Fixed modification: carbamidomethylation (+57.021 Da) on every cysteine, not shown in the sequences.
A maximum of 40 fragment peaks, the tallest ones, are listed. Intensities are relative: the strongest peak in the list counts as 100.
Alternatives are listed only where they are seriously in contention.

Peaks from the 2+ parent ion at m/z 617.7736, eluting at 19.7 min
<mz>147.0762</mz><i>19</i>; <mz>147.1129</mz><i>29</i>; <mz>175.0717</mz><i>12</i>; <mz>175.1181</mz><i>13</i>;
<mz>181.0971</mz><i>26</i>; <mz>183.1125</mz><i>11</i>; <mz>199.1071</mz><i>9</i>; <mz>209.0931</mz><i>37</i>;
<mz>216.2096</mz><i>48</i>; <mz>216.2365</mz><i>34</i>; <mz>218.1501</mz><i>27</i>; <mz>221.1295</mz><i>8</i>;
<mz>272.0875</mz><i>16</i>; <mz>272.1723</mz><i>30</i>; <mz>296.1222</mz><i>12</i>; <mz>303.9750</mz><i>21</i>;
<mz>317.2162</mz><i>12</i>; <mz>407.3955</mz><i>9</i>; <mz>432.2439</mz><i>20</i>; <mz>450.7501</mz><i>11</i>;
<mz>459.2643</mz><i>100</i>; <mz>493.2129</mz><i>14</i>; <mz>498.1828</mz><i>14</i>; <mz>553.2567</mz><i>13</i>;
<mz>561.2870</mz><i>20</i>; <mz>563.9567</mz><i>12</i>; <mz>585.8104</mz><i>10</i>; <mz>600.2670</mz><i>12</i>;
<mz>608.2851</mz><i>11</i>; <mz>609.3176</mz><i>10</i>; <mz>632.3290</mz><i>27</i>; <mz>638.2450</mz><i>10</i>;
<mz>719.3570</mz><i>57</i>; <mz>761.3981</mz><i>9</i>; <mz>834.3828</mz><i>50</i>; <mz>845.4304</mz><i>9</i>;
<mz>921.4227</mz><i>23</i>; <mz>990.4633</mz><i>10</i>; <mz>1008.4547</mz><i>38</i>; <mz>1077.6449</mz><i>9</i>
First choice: EPSSDSAEDVAK [0.99]
PTMs: none; Molecular formula: C49H79N13O24; Calculated monoisotopic mass: 1233.5361 Da; Precursor error: -2.8 ppm; Intensity explained: 49%; Bonds covered: 11 of 11; Source protein: protein-histidine N-methyltransferase (SETD3, F6R2J7); Organism: Bos taurus; Stretches of unproven order: none
Peak labels: 147.11 -> y1 | 218.15 -> y2 | 317.22 -> y3 | 432.24 -> y4 | 561.29 -> y5 | 632.33 -> y6 | 719.36 -> y7 | 834.38 -> y8 | 921.42 -> y9 | 1008.45 -> y10 | 553.26 -> y11++ | 209.09 -> b2-H2O | 296.12 -> b3-H2O | 498.18 -> b5-H2O | 199.11 -> a2 | 147.08 -> int SS-CO | 175.07 -> int SS

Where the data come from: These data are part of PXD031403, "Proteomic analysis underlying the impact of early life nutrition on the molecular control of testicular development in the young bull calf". The sample was prepared from Bos taurus. Conditions of this sample: material: testes parenchyma. Proteins were proteolysed with trypsin. Instrument used: Q Exactive. Fragmentation used: HCD.